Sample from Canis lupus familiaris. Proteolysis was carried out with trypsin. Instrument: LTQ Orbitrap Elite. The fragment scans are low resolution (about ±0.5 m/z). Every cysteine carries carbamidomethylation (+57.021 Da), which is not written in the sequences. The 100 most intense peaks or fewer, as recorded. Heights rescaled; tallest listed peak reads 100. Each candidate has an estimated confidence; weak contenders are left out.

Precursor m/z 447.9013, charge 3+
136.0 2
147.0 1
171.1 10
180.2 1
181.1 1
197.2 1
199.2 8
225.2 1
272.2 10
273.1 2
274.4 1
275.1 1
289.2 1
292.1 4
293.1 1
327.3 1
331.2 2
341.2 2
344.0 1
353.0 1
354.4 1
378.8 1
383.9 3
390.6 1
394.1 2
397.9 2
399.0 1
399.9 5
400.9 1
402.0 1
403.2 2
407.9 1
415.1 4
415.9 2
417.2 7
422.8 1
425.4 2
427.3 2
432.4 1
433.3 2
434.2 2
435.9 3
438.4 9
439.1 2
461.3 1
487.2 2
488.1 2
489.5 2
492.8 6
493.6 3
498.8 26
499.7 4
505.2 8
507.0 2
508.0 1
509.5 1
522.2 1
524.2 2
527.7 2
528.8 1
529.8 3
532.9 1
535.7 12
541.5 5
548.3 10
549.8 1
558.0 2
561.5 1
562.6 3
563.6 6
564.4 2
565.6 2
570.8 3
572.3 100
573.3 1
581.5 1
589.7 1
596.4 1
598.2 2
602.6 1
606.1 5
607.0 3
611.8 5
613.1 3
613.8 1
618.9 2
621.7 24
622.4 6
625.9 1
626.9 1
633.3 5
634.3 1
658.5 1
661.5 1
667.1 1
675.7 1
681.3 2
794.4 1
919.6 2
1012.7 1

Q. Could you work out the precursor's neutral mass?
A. It is 1340.682 Da, since (m/z − 1.00728) × 3 gives that value.

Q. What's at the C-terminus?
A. K, lysine.

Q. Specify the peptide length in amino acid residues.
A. Number of residues: 12.

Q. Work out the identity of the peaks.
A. 572.3 y(10)^2+ | 621.7 y(11)^2+ | 272.2 y(3)-NH3 | 171.1 a(2) | 548.3 y(5) | 199.2 b(2) | 417.2 y(4) | 524.2 a(5) | 331.2 y(6)^2+ | 681.3 b(6)

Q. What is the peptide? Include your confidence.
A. VVSHEEIMQAAK (prob. 0.99)

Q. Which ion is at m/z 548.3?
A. The peak at m/z 548.3 belongs to y(5), i.e. the last 5 residues (MQAAK), charge 1+.

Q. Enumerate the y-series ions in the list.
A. y4, y5, y6, y10 and y11.

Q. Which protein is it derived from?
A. ATP binding cassette subfamily B member 1 (ABCB1, A0A8I3N2I4), residues 1141 to 1152; number of other genes with the same peptide: 3.